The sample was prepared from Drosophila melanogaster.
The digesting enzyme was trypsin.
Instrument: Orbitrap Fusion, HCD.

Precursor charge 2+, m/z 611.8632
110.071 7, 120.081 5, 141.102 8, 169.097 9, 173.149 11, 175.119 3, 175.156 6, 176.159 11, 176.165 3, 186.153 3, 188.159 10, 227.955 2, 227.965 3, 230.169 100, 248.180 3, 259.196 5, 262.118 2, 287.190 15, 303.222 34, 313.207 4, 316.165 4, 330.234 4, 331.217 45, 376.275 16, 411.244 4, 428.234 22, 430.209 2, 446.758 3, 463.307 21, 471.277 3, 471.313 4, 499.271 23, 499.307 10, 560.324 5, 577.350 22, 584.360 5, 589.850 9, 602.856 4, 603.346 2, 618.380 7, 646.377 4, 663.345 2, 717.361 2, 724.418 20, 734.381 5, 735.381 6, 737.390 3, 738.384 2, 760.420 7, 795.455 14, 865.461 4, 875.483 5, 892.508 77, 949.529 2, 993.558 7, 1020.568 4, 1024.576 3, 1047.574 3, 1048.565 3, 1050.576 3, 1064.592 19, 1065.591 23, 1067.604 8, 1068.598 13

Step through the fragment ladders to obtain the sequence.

With m/z 611.8632 and charge 2+, the precursor has a neutral mass of 1221.712 Da.

y ions read from the C-terminal end; the starting point is water plus a proton (19.018):
y1 376.275: +357.257 = K(+229.16)
y2 463.307: +87.032 = S
y3 577.350: +114.043 = N
y4 724.418: +147.068 = F
y5 795.455: +71.037 = A
y6 892.508: +97.053 = P
What is left from the last y ion to MH+: 330.21 = T with the terminal +229.16

Start at 1.007 (a proton) and follow the b series from the N-terminus:
b1 331.217: +330.210 = T with the terminal +229.16
b3 499.307: +168.090 = a gap that fits A + P (order open)
b4 646.377: +147.070 = F
b5 760.420: +114.043 = N
From the final b ion to the whole peptide (MH+ minus water): 444.29 = a gap that fits K(+229.16) + S (order open)

The peptide comes out as [TMT6plex]-TPAFNSK[TMT6plex], calculated mass 1221.712 Da.

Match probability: 0.99
Fragment assignments: imm F at 120.081; PA-CO internal at 141.102; PA internal at 169.097; tag ion at 230.169; FN internal at 262.118; a1 at 303.222; PAF internal at 316.165; b1 at 331.217; y1 at 376.275; PAFN internal at 430.209; y6²⁺ at 446.758; y2 at 463.307; a3 at 471.313; b3 at 499.307; y3-NH3 at 560.324; y3 at 577.350; parent-H2O²⁺ at 602.856; parent-NH3²⁺ at 603.346; a4 at 618.380; b4 at 646.377; y4 at 724.418; b5 at 760.420; y5 at 795.455; y6-NH3 at 875.483; y6 at 892.508